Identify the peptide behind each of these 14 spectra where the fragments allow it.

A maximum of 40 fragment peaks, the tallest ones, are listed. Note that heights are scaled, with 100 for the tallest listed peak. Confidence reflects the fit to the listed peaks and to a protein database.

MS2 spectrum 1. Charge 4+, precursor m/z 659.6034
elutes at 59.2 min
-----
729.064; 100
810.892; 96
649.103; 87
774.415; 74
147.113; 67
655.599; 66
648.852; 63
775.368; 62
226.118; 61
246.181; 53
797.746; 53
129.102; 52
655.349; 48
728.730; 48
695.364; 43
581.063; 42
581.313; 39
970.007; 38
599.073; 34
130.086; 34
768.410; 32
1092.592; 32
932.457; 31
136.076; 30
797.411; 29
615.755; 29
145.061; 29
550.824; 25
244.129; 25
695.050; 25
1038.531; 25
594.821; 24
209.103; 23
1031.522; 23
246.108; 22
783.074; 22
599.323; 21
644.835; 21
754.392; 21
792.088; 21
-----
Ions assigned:
* 147.113 = y1 +K
* 246.181 = y2 +V
* 550.824 = y9²⁺
* 695.050 = y18³⁺
* 1092.592 = y19²⁺ +T
* 728.730 = y19³⁺
* 774.415 = y20³⁺ +H
* 581.063 = y20⁴⁺
* 145.061 = b1 +(+43.01)-T
* 244.129 = b2 +V
* 754.392 = b20³⁺
* 797.411 = b21³⁺ +E
* 129.102 = y1-H2O
* 130.086 = y1-NH3
* 226.118 = b2-H2O
* 655.349 = parent-NH3⁴⁺
* 246.108 = SSA internal
* 581.313 = y20⁴⁺ M+1
* 655.599 = parent-NH3⁴⁺ M+1
* 729.064 = y19³⁺ M+1
* 797.746 = b21³⁺ M+1
Assignment: (+43.01)-TVAHTLTSSATRHEQRVLTQEVK
Posterior probability: 0.40

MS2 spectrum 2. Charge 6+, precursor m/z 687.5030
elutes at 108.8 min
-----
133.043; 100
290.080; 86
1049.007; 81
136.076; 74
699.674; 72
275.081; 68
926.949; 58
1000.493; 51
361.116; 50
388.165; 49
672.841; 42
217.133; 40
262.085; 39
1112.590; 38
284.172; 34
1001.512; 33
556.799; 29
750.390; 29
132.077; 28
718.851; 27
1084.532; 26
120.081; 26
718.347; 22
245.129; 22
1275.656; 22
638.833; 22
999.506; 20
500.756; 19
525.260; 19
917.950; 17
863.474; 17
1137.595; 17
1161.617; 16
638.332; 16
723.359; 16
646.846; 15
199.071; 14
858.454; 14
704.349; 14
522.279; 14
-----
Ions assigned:
* 284.172 = y2 +HK
* 522.279 = y4 +TH
* 750.390 = y6 +VE
* 863.474 = y7 +I
* 1137.595 = y9 +HH
* 926.949 = y16²⁺
* 1000.493 = y17²⁺ +F
* 1049.007 = y18²⁺ +P
* 699.674 = y18³⁺
* 1084.532 = y19²⁺ +A
* 723.359 = y19³⁺
* 275.081 = b2 +NC(+57.02)
* 388.165 = b3 +I
* 999.506 = b9
* 1112.590 = b10 +L
* 556.799 = b10²⁺
* 1275.656 = b11 +Y
* 638.332 = b11²⁺
* 718.347 = b12²⁺ +C(+57.02)
* 917.950 = y16-H2O²⁺
* 217.133 = PF-CO internal
* 245.129 = PF internal
* 262.085 = C(+57.02)E-CO internal
* 290.080 = C(+57.02)E internal
* 361.116 = C(+57.02)EA internal
* 120.081 = imm(F)
* 133.043 = imm(C(cam))
* 136.076 = imm(Y)
* 638.833 = b11²⁺ M+1
* 718.851 = b12²⁺ M+1
Assignment: NC(+57.02)IVAGRLDLYC(+57.02)LIC(+57.02)EAPFGSEEEAIHHIVETHHK with an M+2 precursor
Posterior probability: 0.90
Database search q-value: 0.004; Protein: Uncharacterized protein LOC113494674 (LOC113494674, A0A7E5VKN5); Residues: 8-42

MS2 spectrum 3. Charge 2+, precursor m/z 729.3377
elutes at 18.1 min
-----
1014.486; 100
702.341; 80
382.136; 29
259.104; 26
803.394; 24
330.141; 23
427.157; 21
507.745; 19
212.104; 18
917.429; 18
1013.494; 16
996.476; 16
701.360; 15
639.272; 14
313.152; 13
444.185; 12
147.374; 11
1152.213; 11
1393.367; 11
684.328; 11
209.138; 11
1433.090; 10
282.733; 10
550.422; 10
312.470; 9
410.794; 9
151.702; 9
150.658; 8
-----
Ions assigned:
* 702.341 = y8
* 803.394 = y9 +T
* 917.429 = y10 +N
* 1014.486 = y11 +P
* 507.745 = y11²⁺
* 259.104 = b3 +SGN
* 330.141 = b4 +A
* 444.185 = b5 +N
* 684.328 = y8-H2O
* 996.476 = y11-H2O
* 427.157 = b5-NH3
* 212.104 = NP internal
* 313.152 = PNT internal
Assignment: SGNANPNTPGGN(+0.98)ATGK
Posterior probability: 0.75

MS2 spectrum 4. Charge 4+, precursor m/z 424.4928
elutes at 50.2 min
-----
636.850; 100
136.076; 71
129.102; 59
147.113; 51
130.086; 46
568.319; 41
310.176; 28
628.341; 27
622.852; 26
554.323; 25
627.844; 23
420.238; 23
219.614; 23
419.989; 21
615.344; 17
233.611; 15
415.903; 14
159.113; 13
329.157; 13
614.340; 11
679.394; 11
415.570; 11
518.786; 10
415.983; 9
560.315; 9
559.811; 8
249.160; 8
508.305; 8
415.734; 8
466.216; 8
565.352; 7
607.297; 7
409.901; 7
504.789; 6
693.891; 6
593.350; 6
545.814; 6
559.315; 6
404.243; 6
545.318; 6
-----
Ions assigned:
* 147.113 = y1 +K
* 310.176 = y2 +Y
* 560.315 = y4 +HI
* 508.305 = y8²⁺
* 329.157 = b2 +(+43.01)-ER
* 466.216 = b3 +H
* 233.611 = b3²⁺
* 518.786 = b8²⁺
* 568.319 = b9²⁺ +V
* 636.850 = b10²⁺ +H
* 129.102 = y1-H2O
* 130.086 = y1-NH3
* 559.315 = b9-H2O²⁺
* 559.811 = b9-NH3²⁺
* 627.844 = b10-H2O²⁺
* 628.341 = b10-NH3²⁺
* 419.989 = parent-H2O⁴⁺
* 420.238 = parent-NH3⁴⁺
* 136.076 = imm(Y)
Assignment: (+43.01)-ERHTLLRSVHIYK
Posterior probability: 0.55

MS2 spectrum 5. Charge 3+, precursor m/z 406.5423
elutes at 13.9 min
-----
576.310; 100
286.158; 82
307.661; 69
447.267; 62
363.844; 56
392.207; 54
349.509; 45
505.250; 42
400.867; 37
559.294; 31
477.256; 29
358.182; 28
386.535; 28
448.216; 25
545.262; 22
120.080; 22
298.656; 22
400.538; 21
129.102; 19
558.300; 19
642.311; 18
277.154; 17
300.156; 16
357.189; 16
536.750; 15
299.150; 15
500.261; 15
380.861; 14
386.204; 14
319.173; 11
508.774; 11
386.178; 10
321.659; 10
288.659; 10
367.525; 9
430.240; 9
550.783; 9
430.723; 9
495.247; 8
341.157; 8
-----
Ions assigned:
* 447.267 = y4
* 576.310 = y5 +E
* 288.659 = y5²⁺
* 357.189 = y6²⁺ +H
* 430.723 = y7²⁺ +F
* 508.774 = y8²⁺ +R
* 559.294 = y9²⁺ +T
* 358.182 = b3 +(+43.01)-GTR
* 505.250 = b4 +F
* 642.311 = b5 +H
* 321.659 = b5²⁺
* 386.178 = b6²⁺ +E
* 129.102 = y1-H2O
* 430.240 = y4-NH3
* 558.300 = y5-H2O
* 500.261 = y8-NH3²⁺
* 550.783 = y9-NH3²⁺
* 341.157 = b3-NH3
* 477.256 = a4
* 400.538 = parent-H2O³⁺
* 400.867 = parent-NH3³⁺
* 120.080 = imm(F)
Assignment: (+43.01)-GTRFHESRGK
Posterior probability: 0.85
Mass error: -0.9 ppm; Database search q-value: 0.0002; Protein: Set1/Ash2 histone methyltransferase complex subunit ASH2 isoform X1 (LOC113500636, A0A7E5W9X6); Residues: 411-420

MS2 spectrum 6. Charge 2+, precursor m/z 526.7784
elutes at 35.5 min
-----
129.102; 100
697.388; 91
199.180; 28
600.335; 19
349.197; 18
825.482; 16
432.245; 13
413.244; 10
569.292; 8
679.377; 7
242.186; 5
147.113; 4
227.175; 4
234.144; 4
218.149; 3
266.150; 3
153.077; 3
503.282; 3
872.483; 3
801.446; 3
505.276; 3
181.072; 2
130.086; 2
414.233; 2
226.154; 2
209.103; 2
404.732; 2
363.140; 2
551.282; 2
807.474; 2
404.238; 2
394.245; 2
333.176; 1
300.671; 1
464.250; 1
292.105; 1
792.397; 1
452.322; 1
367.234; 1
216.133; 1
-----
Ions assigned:
* 147.113 = y1 +K
* 218.149 = y2 +A
* 333.176 = y3 +D
* 432.245 = y4 +V
* 801.446 = y8
* 872.483 = y9 +A
* 181.072 = b1 +(+43.01)-H
* 129.102 = y1-H2O
* 130.086 = y1-NH3
* 414.233 = y4-H2O
* 153.077 = a1
Assignment: (+43.01)-HAGALQVDAK
Posterior probability: 0.40

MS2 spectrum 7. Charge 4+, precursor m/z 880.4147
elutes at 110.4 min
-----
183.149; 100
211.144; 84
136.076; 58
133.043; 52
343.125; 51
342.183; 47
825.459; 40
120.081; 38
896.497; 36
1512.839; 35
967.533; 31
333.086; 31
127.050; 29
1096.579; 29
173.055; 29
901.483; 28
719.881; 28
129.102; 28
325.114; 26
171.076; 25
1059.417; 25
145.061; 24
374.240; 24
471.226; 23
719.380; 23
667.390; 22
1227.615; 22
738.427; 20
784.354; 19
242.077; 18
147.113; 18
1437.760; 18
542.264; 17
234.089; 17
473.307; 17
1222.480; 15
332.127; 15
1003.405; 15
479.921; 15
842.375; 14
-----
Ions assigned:
* 147.113 = y1 +K
* 842.375 = y7
* 1059.417 = y9 +GC(+57.02)
* 1222.480 = y10 +Y
* 1003.405 = y17²⁺
* 1512.839 = b13
* 129.102 = y1-H2O
* 967.533 = b17-NH3²⁺
* 332.127 = MAE internal
* 342.183 = PPF internal
* 120.081 = imm(F)
* 133.043 = imm(C(cam))
* 136.076 = imm(Y)
Assignment: ALINPQMYRNLVVPPFPDTEYGC(+57.02)YMAESNK with an M+1 precursor
Posterior probability: 0.20
Other possibilities: ALINPQMYRN(+0.98)LVVPPFPDTEYGC(+57.02)YMAESNK - 0.20; ALIN(+0.98)PQMYRNLVVPPFPDTEYGC(+57.02)YMAESNK - 0.15

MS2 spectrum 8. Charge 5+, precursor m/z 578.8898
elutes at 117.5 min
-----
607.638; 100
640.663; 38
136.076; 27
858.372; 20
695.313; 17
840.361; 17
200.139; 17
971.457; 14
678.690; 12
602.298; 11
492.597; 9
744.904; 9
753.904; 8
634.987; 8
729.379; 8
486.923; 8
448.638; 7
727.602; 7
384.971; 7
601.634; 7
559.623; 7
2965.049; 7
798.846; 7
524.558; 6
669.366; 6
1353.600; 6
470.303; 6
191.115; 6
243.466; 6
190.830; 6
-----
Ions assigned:
* 669.366 = y11²⁺
* 559.623 = y14³⁺ +AMH
* 607.638 = y16³⁺ +SG
* 640.663 = y17³⁺ +V
* 695.313 = b6
* 858.372 = b7 +Y
* 971.457 = b8 +L
* 729.379 = y12-NH3²⁺
* 840.361 = b7-H2O
* 136.076 = imm(Y)
Assignment: (+43.01)-NLHADTYLVSGAMHVIERMASRGYR
Posterior probability: 0.40

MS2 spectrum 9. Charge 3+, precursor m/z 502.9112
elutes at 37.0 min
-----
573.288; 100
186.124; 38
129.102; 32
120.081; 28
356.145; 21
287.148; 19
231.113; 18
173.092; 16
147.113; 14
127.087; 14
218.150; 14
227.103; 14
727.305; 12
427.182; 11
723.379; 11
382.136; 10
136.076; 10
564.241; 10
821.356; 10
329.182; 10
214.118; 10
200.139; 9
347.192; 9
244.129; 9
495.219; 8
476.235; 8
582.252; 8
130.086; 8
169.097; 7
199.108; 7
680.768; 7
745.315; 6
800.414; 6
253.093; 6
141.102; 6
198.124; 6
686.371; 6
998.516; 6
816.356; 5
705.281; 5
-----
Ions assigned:
* 147.113 = y1 +K
* 218.150 = y2 +A
* 347.192 = y3 +E
* 476.235 = y4 +E
* 573.288 = y5 +P
* 287.148 = y5²⁺
* 686.371 = y6 +I
* 800.414 = y7 +N
* 998.516 = y9 +PT
* 214.118 = b2 +NV
* 821.356 = b7
* 129.102 = y1-H2O
* 130.086 = y1-NH3
* 200.139 = y2-H2O
* 329.182 = y3-H2O
* 723.379 = b7-H3PO4
* 186.124 = a2
* 199.108 = PT internal
* 227.103 = PE internal
* 356.145 = PEE internal
* 427.182 = PEEA internal
Assignment: NVKS(+79.97)PTNIPEEAK
Posterior probability: 0.95
Mass error: -0.6 ppm; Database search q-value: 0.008; Protein: Longitudinals lacking protein, isoforms F/I/K/T-like isoform X4 (LOC113498135, A0A7E5VZX1); Residues: 279-291

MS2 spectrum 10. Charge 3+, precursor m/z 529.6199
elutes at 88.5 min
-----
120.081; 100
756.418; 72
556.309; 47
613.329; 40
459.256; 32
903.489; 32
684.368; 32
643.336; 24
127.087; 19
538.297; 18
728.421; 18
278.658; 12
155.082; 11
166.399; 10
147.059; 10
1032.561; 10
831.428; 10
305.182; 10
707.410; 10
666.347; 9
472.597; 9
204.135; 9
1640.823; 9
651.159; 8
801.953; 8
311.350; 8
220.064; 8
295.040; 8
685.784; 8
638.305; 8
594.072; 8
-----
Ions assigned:
* 204.135 = y2 +GK
* 305.182 = y3 +T
* 459.256 = y5 +PG
* 556.309 = y6 +P
* 278.658 = y6²⁺
* 613.329 = y7 +G
* 684.368 = y8 +A
* 831.428 = y9 +F
* 643.336 = b6
* 756.418 = b7 +L
* 903.489 = b8 +F
* 538.297 = y6-H2O
* 147.059 = a1
* 728.421 = a7
* 127.087 = GP-CO internal
* 155.082 = GP internal
* 120.081 = imm(F)
Assignment: (+43.01)-MAGRALLFAGPPGTGK
Posterior probability: 0.80

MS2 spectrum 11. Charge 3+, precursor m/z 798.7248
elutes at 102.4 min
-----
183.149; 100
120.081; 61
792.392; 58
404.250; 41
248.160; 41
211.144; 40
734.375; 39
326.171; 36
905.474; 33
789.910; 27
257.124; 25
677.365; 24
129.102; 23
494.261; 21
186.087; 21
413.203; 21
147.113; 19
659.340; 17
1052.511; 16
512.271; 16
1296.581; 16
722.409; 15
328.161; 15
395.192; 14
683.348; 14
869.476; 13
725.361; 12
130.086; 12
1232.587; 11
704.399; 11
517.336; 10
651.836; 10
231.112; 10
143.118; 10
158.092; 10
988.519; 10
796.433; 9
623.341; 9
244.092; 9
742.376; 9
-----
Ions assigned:
* 147.113 = y1 +K
* 248.160 = y2 +T
* 404.250 = y4 +GV
* 517.336 = y5 +I
* 677.365 = y6 +C(+57.02)
* 792.392 = y7 +D
* 905.474 = y8 +I
* 1052.511 = y9 +M(+15.99)
* 1296.581 = y11 +DE
* 211.144 = b2 +PI
* 623.341 = b6
* 722.409 = b7 +V
* 869.476 = b8 +F
* 129.102 = y1-H2O
* 130.086 = y1-NH3
* 988.519 = y9-CH4SO
* 1232.587 = y11-CH4SO
* 704.399 = b7-H2O
* 183.149 = a2
* 244.092 = QD internal
* 326.171 = PID internal
* 413.203 = PIDS internal
* 512.271 = PIDSV internal
* 659.340 = PIDSVF internal
* 120.081 = imm(F)
Assignment: PIPIDSVFTQDEM(+15.99)IDC(+57.02)IGVTK
Posterior probability: 0.99
Mass error: +1.3 ppm; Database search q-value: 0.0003; Protein: 60S ribosomal protein L3 (LOC113506956, A0A7E5WYP5); Residues: 204-224

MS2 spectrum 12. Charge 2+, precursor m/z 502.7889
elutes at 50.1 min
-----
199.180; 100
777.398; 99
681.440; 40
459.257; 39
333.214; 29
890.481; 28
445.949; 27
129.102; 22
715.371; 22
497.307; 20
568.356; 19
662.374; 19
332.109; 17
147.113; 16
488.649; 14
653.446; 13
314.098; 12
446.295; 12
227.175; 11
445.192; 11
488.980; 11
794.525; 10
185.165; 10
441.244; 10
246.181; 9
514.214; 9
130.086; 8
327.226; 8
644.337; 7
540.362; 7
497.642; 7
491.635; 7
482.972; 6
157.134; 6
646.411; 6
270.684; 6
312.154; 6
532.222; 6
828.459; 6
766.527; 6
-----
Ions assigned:
* 147.113 = y1 +K
* 246.181 = y2 +V
* 333.214 = y3 +S
* 446.295 = y4 +I
* 662.374 = y6 +SE
* 777.398 = y7 +D
* 890.481 = y8 +I
* 227.175 = b2 +II
* 129.102 = y1-H2O
* 130.086 = y1-NH3
* 199.180 = a2
* 314.098 = DSE-H2O internal
* 332.109 = DSE internal
* 445.192 = IDSE internal
Assignment: IIDSEISVK with an M+1 precursor
Posterior probability: 0.99
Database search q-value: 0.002; Protein: Zinc finger protein 358-like (LOC113499063, A0A7E5W3J2); Residues: 361-369

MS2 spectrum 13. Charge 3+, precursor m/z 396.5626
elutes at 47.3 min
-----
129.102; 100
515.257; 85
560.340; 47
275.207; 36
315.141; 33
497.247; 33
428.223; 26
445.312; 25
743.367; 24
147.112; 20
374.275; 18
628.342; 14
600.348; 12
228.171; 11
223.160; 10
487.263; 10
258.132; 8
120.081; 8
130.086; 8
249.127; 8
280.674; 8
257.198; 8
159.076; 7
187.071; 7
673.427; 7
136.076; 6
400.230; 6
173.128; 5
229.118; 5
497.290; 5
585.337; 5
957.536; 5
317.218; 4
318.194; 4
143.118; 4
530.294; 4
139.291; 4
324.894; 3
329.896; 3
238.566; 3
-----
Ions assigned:
* 147.112 = y1 +K
* 275.207 = y2 +K
* 374.275 = y3 +V
* 445.312 = y4 +A
* 223.160 = y4²⁺
* 560.340 = y5 +D
* 280.674 = y5²⁺
* 673.427 = y6 +L
* 315.141 = b2 +(+43.01)-DR
* 428.223 = b3 +L
* 515.257 = b4 +S
* 258.132 = b4²⁺
* 628.342 = b5 +L
* 743.367 = b6 +D
* 129.102 = y1-H2O
* 130.086 = y1-NH3
* 257.198 = y2-H2O
* 497.247 = b4-H2O
* 249.127 = b4-H2O²⁺
* 400.230 = a3
* 487.263 = a4
* 600.348 = a5
* 159.076 = DA-CO internal
* 187.071 = DA internal
* 228.171 = VK internal
* 229.118 = LD internal
Assignment: (+43.01)-DRLSLDAVKK
Posterior probability: 0.90
Mass error: -0.9 ppm; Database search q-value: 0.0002; Protein: Aurora kinase (LOC113499204, A0A7E5W4E2); Residues: 270-279

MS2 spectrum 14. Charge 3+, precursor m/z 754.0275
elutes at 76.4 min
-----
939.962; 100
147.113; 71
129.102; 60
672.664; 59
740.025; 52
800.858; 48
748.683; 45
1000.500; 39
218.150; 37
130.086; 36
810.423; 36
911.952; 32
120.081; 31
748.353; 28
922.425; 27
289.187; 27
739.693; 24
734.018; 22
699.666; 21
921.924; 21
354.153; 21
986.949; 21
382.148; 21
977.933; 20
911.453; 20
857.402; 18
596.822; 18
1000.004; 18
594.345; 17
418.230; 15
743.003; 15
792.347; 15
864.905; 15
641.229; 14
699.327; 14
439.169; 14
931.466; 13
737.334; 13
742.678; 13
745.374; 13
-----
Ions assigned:
* 147.113 = y1 +K
* 218.150 = y2 +A
* 289.187 = y3 +A
* 418.230 = y4 +E
* 810.423 = y14²⁺
* 911.453 = y16²⁺ +SD
* 939.962 = y17²⁺ +G
* 672.664 = y18³⁺ +H
* 382.148 = b3 +(+43.01)-SNH
* 439.169 = b4 +G
* 641.229 = b6 +SD
* 800.858 = b14²⁺
* 857.402 = b15²⁺ +L
* 921.924 = b16²⁺ +E
* 129.102 = y1-H2O
* 130.086 = y1-NH3
* 792.347 = b14-NH3²⁺
* 977.933 = b17-NH3²⁺
* 354.153 = a3
* 748.353 = parent-NH3³⁺
* 120.081 = imm(F)
* 748.683 = parent-NH3³⁺ M+1
* 911.952 = y16²⁺ M+1
* 922.425 = b16²⁺ M+1
Assignment: (+43.01)-SNHGSDASLRQFEQLEEAAK
Posterior probability: 0.40

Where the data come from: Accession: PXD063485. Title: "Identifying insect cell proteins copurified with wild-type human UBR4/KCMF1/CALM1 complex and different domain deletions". organism=Trichoplusia ni. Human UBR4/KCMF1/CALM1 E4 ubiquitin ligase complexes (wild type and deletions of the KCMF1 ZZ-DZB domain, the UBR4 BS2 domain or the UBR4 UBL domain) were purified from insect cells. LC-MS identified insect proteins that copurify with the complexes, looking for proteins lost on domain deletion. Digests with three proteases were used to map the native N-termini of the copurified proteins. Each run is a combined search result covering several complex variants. The sample: strain: High Five cells; material: purified recombinant human UBR4/KCMF1/CALM1 complex with copurified insect proteins; extract: HisTrap affinity and size-exclusion purification. Digested with trypsin. The instrument was Orbitrap Exploris 480, and the fragmentation method was HCD.